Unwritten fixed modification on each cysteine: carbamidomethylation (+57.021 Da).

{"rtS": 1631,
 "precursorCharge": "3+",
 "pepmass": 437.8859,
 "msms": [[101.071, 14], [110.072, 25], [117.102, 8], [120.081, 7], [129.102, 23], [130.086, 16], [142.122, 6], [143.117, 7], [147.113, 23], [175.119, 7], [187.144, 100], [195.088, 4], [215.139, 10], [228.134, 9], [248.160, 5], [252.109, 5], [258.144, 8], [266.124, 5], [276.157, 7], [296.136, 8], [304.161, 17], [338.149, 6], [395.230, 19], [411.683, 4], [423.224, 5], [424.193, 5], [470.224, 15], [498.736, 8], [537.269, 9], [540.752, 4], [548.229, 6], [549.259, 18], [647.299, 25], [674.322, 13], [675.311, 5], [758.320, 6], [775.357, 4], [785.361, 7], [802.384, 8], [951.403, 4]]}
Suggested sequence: TLTGHQHNFEK - 99%
Modified residues: none; Molecular formula: C57H86N18O18; Theoretical neutral mass: 1310.6367 Da; Error: -0.7 ppm; Bonds covered: 9 of 10; Order taken from the database: T1-L2
Explained peaks:
147.113: y1+
276.157: y2+
423.224: y3+
537.269: y4+
674.322: y5+
802.384: y6+
470.224: y7++
498.736: y8++
549.259: y9++
215.139: b2+
129.102: y1-H2O+
130.086: y1-NH3+
258.144: y2-H2O+
785.361: y6-NH3+
540.752: y9-NH3++
187.144: a2+
195.088: internal GH
252.109: internal HN
266.124: internal HQ
296.136: internal TGH
424.193: internal TGHQ
101.071: immonium Q
110.072: immonium H
120.081: immonium F

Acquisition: The digestion used trypsin. Measured on Q Exactive.